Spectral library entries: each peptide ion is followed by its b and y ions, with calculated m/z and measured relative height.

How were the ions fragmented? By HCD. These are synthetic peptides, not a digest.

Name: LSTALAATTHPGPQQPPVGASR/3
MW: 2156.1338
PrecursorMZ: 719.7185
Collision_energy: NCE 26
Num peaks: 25
175.119 3 y1
201.123 8 b2
302.171 3 b3
342.195 10 y7^2
373.208 15 b4
390.210 1 y4
486.292 8 b5
518.780 1 y10^2
557.329 4 b6
586.331 4 y6
595.817 27 y12^2
628.366 2 b7
664.347 7 y13^2
683.383 18 y7
714.871 10 y14^2
765.395 27 y15^2
800.913 63 y16^2
811.442 2 y8
836.432 100 y17^2
892.974 40 y18^2
928.492 17 y19^2
979.016 12 y20^2
1022.532 7 y21^2
1190.628 14 y12
1474.765 2 b15

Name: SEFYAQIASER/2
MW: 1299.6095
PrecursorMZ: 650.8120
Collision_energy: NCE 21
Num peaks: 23
175.119 5 y1
217.082 64 b2
304.162 6 y2
352.190 1 y6^2
364.150 64 b3
387.709 1 y7^2
391.194 44 y3
462.231 56 y4
469.241 5 y8^2
527.214 23 b4
542.775 100 y9^2
575.315 41 y5
598.251 21 b5
607.296 3 y10^2
703.373 58 y6
726.309 13 b6
774.410 88 y7
839.393 17 b7
910.430 14 b8
937.474 64 y8
997.463 2 b9
1084.542 44 y9
1126.505 1 b10

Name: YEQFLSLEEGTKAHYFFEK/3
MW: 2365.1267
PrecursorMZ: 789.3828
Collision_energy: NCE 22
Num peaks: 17
147.113 7 y1
293.113 51 b2
421.172 30 b3
568.240 16 b4
614.311 5 y10^2
678.833 10 y11^2
681.324 14 b5
733.356 9 y5
743.354 21 y12^2
768.356 16 b6
799.896 13 y13^2
843.412 83 y14^2
899.954 66 y15^2
941.452 8 y7
973.488 91 y16^2
1037.518 100 y17^2
1102.039 20 y18^2

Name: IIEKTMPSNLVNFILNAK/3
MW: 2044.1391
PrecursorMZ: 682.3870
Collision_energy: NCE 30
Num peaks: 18
147.113 17 y1
227.175 38 b2
332.193 21 y3
356.218 7 b3
445.277 27 y4
507.768 16 b9^2
558.361 26 y5
564.310 21 b10^2
705.429 32 y6
716.401 18 b6
744.400 12 b13^2
819.472 100 y7
900.486 13 b8
909.993 13 y16^2
918.541 42 y8
966.535 8 y17^2
1014.529 42 b9
1127.613 16 b10

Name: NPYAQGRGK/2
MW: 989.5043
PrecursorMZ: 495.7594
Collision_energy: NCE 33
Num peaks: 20
147.113 2 y1
204.134 2 y2
212.103 11 b2
273.161 2 y5^2
308.680 3 y6^2
360.235 1 y3
375.166 17 b3
390.212 20 y7^2
394.196 1 b7^2
417.257 16 y4
422.707 2 b8^2
438.738 100 y8^2
446.203 4 b4
545.315 32 y5
574.262 1 b5
616.353 74 y6
779.416 36 y7
787.385 1 b7
844.406 1 b8
876.469 8 y8

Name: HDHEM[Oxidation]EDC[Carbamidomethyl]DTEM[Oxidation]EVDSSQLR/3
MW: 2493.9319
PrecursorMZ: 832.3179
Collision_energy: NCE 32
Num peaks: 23
175.119 10 y1
253.093 5 b2
455.653 9 b7^2
503.294 18 y4
519.195 7 b4
535.669 8 b8^2
540.753 9 y9^2
590.326 52 y5
593.182 42 b9^2
643.706 28 b10^2
666.230 9 b5
705.353 100 y6
708.227 42 b11^2
781.745 19 b12^2
804.421 78 y7
846.266 19 b13^2
910.300 23 b7
933.464 63 y8
1070.330 7 b8
1080.499 33 y9
1185.357 10 b9
1209.542 9 y10
1415.447 8 b11

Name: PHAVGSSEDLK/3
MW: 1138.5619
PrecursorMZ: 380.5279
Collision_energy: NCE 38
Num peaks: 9
147.113 37 y1
235.119 100 b2
260.197 33 y2
306.156 25 b3
375.224 10 y3
405.224 6 b4
462.246 6 b5
504.266 8 y4
591.298 13 y5